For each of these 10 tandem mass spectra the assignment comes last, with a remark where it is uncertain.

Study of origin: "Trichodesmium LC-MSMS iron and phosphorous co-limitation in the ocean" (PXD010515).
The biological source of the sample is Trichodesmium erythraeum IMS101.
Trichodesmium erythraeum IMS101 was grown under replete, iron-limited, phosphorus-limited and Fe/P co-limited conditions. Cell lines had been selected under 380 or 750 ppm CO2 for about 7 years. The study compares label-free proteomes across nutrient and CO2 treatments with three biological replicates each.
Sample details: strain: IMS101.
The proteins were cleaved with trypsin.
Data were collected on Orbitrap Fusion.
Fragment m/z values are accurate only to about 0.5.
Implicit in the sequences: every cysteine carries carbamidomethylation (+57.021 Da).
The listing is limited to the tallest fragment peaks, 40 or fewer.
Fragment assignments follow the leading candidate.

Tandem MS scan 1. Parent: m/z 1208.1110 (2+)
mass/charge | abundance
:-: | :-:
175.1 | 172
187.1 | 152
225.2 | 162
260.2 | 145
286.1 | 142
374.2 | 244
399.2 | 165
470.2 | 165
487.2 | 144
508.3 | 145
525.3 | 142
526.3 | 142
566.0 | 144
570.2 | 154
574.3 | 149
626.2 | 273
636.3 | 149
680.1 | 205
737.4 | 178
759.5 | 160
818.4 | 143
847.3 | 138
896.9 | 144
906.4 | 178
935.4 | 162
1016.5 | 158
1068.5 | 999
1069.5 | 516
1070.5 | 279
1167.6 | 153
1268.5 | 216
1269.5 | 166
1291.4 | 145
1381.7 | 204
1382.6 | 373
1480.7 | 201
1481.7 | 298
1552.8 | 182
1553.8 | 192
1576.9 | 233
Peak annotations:
  175.1 y1
  286.1 y2-NH3
  374.2 y3
  508.3 a5
  737.4 y6
  847.3 b8-NH3
  935.4 b9
  1016.5 b10-H2O
  1068.5 y9
  1069.5 y9 13C
  1167.6 y10
  1268.5 y11
  1269.5 y11 13C
  1381.7 y12
  1480.7 y13
Assignment: YLGDSVTQAVITVPAYFTDAQR (prob. 90%)
Modifications: none; Calculated monoisotopic mass: 2414.2118 Da; Mass error: -1.8 ppm; Explained intensity: 45%; Protein match: Chaperone protein DnaK (dnaK, Q114R4); Residues: 128-149; Residues whose order the peaks leave open: Y1-A9, P14-Y16, F17-D19, A20-Q21

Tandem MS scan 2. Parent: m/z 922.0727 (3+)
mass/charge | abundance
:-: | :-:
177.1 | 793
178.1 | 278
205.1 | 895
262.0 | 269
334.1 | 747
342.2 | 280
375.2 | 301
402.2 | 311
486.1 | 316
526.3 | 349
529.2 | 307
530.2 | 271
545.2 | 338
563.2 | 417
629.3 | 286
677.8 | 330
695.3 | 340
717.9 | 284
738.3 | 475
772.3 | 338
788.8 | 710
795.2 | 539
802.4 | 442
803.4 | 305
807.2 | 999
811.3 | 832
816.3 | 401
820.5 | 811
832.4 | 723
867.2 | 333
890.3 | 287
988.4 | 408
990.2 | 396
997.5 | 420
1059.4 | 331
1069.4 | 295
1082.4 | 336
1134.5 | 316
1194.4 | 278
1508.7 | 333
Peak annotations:
  177.1 a2
  205.1 b2
  262.0 y2
  334.1 b3
  526.3 y4
  816.3 b17^2+
  820.5 y14^2+
  997.5 y8
  1059.4 y19^2+
  1134.5 y9
  1508.7 y13
Assignment: GFEIGSGFAGTTMTGSEHNDELYTDK (prob. 90%)
Modifications: none; Calculated monoisotopic mass: 2763.1970 Da; Mass error: -0.3 ppm; Explained intensity: 33%; Protein match: Chorismate synthase (aroC, Q110N5); Residues: 245-270; Residues whose order the peaks leave open: G1-F2, I4-G7, F8-T12, T14-E17, N19-L22, Y23-T24, D25-K26

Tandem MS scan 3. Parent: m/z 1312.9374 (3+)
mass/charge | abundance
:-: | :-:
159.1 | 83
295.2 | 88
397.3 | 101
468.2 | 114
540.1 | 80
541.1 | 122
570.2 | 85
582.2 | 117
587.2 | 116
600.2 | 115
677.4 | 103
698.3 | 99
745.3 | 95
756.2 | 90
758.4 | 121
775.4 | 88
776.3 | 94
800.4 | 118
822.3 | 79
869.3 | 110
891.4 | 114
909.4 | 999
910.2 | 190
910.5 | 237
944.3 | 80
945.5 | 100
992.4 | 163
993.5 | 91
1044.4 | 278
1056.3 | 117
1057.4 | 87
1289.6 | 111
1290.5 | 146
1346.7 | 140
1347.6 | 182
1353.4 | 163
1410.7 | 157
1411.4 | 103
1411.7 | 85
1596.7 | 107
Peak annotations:
  159.1 imm(W)
  397.3 y3
  468.2 y4
  570.2 b5-NH3
  587.2 b5
  677.4 b13^2+ or y13^2+
  698.3 y6
  758.4 b7-NH3
  775.4 b7
  891.4 y9-H2O or y17^2+
  909.4 y9
  945.5 b9
  1056.3 y10
  1057.4 y10 13C
  1353.4 y13 or b13
  1410.7 y14
  1596.7 y15
Assignment: TKDLESTGLGFM[Oxidation]GMGVSGGEEGALWGPSLM[Oxidation]PGGTEASYK (prob. 50%); alternatively TKDLESTGLGFMGM[Oxidation]GVSGGEEGALWGPSLM[Oxidation]PGGTEASYK (prob. 40%)
Protein match: 6-phosphogluconate dehydrogenase, decarboxylating (Tery_1834, Q114I4); Residues: 113-151

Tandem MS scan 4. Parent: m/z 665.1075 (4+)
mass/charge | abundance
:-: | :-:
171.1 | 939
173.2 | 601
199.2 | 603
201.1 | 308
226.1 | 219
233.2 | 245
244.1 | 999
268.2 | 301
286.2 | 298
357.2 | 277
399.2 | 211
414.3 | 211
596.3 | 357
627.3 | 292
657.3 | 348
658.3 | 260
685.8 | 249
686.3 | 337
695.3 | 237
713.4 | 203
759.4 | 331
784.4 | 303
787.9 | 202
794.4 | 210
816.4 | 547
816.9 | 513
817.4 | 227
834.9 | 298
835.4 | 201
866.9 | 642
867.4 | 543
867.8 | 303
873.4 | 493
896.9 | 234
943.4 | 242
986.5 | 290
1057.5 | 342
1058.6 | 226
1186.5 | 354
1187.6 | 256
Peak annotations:
  171.1 a2
  199.2 b2
  226.1 y2-H2O
  244.1 y2
  268.2 b3-H2O
  286.2 b3
  357.2 y3
  399.2 b4
  686.3 y13^2+
  713.4 a8
  759.4 y7
  787.9 y15^2+
  794.4 b9-H2O
  816.4 y16^2+
  866.9 y17^2+
  873.4 y8
  986.5 y9
  1057.5 y10
  1058.6 y10 13C
  1186.5 y11 or y24^2+
Assignment: VVSIIGDGALTGGM[Oxidation]ALEAINHAGHLPK (prob. 99%)
Modifications: oxidation on M14; Calculated monoisotopic mass: 2656.4007 Da; Mass error: +0.1 ppm; Explained intensity: 56%; Protein match: 1-deoxy-D-xylulose-5-phosphate synthase (dxs, Q10ZY2); Residues: 138-164; Residues whose order the peaks leave open: I5-L10, G13-M14, A15-E17, H21-H24, P26-K27

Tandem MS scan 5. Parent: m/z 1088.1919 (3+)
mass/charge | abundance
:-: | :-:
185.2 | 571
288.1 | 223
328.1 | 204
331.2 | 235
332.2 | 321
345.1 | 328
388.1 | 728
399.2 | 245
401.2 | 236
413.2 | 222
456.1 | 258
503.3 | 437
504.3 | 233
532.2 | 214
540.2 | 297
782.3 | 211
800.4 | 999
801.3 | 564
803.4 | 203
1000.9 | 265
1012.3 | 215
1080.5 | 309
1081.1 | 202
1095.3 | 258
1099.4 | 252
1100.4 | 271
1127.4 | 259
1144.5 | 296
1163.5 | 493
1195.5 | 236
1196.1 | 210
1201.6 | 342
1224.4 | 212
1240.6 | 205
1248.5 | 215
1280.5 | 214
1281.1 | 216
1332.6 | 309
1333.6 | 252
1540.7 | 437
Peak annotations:
  185.2 a2
  328.1 b3
  331.2 y3
  388.1 y4
  401.2 y8^2+
  503.3 y5
  540.2 b5-NH3
  782.3 y8-H2O
  800.4 y8
  801.3 y8 13C
  803.4 b15-H2O^2+
  1080.5 y21^2+
  1100.4 y11
  1144.5 y22^2+ or b11-NH3
  1195.5 y23^2+
  1201.6 y12
  1281.1 b24^2+
  1332.6 y13
  1333.6 y13 13C
  1540.7 y15
Assignment: VIDDNFGLTEGLM[Oxidation]TTVHAMTATQPTVDGPSK (prob. 90%)
Modifications: oxidation on M13; Calculated monoisotopic mass: 3261.5533 Da; Mass error: +0.2 ppm; Explained intensity: 59%; Protein match: Glyceraldehyde-3-phosphate dehydrogenase (Tery_2881, Q110M1); Residues: 166-196; Residues whose order the peaks leave open: V1-D3, D4-L8, T9-E10, G11-V16, H17-A18, A21-Q23, T25-V26, P29-K31

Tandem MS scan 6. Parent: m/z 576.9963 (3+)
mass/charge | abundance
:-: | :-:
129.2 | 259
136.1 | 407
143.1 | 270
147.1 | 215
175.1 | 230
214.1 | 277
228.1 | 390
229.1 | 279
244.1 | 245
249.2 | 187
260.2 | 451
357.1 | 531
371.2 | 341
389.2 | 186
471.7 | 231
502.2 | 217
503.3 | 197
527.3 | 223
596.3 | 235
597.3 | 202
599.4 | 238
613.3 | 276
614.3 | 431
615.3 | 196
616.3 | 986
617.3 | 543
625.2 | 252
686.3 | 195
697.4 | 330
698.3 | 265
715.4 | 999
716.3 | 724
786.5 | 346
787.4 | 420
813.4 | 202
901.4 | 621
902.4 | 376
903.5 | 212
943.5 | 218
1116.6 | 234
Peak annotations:
  147.1 y1
  260.2 y2
  389.2 y3
  502.2 y4
  596.3 b6-H2O
  599.4 y5-NH3
  614.3 b6 or b12^2+
  616.3 y5
  697.4 b7-H2O or y6-H2O
  715.4 y6 or b7
  786.5 y7
  901.4 y8
  902.4 y8 13C
  943.5 b9
Assignment: SGIDKLTIDAVNLEIK (prob. 99%)
Modifications: none; Calculated monoisotopic mass: 1727.9669 Da; Mass error: +0.1 ppm; Explained intensity: 43%; Protein match: Aminopeptidase N (Tery_0295, Q119P9); Residues: 61-76; Residues whose order the peaks leave open: S1-I8, A10-V11

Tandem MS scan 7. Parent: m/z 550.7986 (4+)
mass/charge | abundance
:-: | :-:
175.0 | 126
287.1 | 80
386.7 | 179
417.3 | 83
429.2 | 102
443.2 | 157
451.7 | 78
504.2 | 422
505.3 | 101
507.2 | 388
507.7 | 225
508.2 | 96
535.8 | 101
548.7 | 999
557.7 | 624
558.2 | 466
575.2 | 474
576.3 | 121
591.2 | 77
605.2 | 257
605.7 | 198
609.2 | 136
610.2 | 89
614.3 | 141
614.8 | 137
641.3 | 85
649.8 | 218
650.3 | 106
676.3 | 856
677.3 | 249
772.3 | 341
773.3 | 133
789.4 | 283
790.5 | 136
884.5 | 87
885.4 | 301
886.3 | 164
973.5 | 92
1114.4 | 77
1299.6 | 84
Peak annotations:
  175.0 y1
  287.1 y2-NH3
  386.7 b6^2+
  417.3 y3
  443.2 b7^2+
  451.7 y8^2+
  504.2 y4
  505.3 y4 13C
  507.2 b8^2+
  548.7 b9-H2O^2+
  557.7 b9^2+
  575.2 y5
  576.3 y5 13C
  591.2 b5-H2O
  605.2 b10-H2O^2+
  609.2 b5
  614.3 b10^2+
  641.3 b11-NH3^2+ or b11-H2O^2+
  650.3 b11^2+
  676.3 y6
  677.3 y6 13C
  772.3 b6
  773.3 b6 13C
  789.4 y7
  790.5 y7 13C
  884.5 y8-H2O
  885.4 b7
  886.3 b7 13C
  973.5 y9
  1114.4 b9
Assignment: DRHAEYIQTLALLTASIER (prob. 99%)
Modifications: none; Calculated monoisotopic mass: 2199.1648 Da; Mass error: +0.2 ppm; Explained intensity: 81%; Protein match: Adenylosuccinate lyase (Tery_4169, Q10X49); Residues: 217-235; Residues whose order the peaks leave open: D1-E5, I17-E18

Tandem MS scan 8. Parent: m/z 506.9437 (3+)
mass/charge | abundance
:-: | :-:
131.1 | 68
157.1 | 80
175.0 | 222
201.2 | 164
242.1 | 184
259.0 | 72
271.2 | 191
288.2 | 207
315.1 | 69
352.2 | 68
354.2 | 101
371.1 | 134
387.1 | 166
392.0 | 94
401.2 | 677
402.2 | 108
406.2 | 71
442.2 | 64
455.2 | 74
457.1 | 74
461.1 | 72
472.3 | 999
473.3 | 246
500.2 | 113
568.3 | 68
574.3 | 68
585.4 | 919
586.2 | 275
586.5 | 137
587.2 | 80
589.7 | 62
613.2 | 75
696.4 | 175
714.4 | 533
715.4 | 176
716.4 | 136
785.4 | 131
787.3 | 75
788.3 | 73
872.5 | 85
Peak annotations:
  157.1 y1-H2O
  175.0 y1
  201.2 y3^2+
  242.1 b2
  271.2 y2-NH3
  288.2 y2
  354.2 b3-NH3
  371.1 b3
  401.2 y3
  402.2 y3 13C
  455.2 y4-NH3
  472.3 y4
  473.3 y4 13C
  500.2 b4
  568.3 y5-NH3
  585.4 y5
  696.4 y6-H2O
  714.4 y6
  715.4 y6 13C
  785.4 y7
  787.3 b7-H2O
  872.5 y8
Assignment: LQEEFSAELAILR (prob. 99%)
Modifications: none; Calculated monoisotopic mass: 1517.8090 Da; Mass error: +0.2 ppm; Explained intensity: 77%; Protein match: Carbohydrate-selective porin OprB (Tery_1234, Q116J0); Residues: 196-208; Residues whose order the peaks leave open: L1-Q2

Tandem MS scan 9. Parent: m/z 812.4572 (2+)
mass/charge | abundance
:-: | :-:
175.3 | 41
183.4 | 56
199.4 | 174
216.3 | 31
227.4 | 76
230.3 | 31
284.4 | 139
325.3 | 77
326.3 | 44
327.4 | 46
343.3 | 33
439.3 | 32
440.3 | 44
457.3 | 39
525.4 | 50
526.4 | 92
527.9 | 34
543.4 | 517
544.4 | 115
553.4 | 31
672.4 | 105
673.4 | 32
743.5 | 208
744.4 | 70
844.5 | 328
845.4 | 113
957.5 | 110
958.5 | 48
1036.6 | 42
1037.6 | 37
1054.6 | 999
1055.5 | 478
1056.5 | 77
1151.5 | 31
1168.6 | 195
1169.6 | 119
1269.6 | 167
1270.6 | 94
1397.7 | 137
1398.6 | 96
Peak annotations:
  175.3 y1
  199.4 a2
  227.4 b2
  284.4 b3
  327.4 a4
  439.3 b5-NH3
  525.4 y5-H2O
  526.4 y5-NH3
  527.9 y10^2+
  543.4 y5
  544.4 y5 13C
  553.4 b6-NH3
  672.4 y6
  673.4 y6 13C
  743.5 y7
  744.4 y7 13C
  844.5 y8
  845.4 y8 13C
  957.5 y9
  958.5 y9 13C
  1036.6 y10-H2O
  1054.6 y10
  1055.5 y10 13C
  1151.5 y11-NH3
  1168.6 y11
  1169.6 y11 13C
  1269.6 y12
  1270.6 y12 13C
  1397.7 y14
  1398.6 y14 13C
Assignment: IIGATNPLTAEPGTIR (prob. 99%)
Modifications: none; Calculated monoisotopic mass: 1622.8992 Da; Mass error: +0.4 ppm; Explained intensity: 91%; Protein match: Nucleoside diphosphate kinase (ndk, Q116S1); Residues: 87-102; Residues whose order the peaks leave open: P12-I15

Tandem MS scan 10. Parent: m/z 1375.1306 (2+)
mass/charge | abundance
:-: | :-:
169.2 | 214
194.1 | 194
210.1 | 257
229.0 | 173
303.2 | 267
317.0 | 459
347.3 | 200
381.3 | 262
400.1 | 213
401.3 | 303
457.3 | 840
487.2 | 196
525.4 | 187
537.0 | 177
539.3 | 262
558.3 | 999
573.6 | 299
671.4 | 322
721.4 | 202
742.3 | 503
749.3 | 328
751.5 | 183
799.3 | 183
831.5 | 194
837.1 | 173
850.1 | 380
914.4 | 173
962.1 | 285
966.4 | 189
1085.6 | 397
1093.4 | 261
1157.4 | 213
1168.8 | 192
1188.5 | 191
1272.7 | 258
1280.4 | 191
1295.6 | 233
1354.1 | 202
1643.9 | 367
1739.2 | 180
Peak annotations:
  303.2 y3
  400.1 y4
  457.3 y5
  558.3 y6
  671.4 y7
  742.3 y8
  749.3 b7-H2O
Assignment: IYGVCSSYLCGM[Oxidation]EEGADVAITGPVGK (prob. 60%)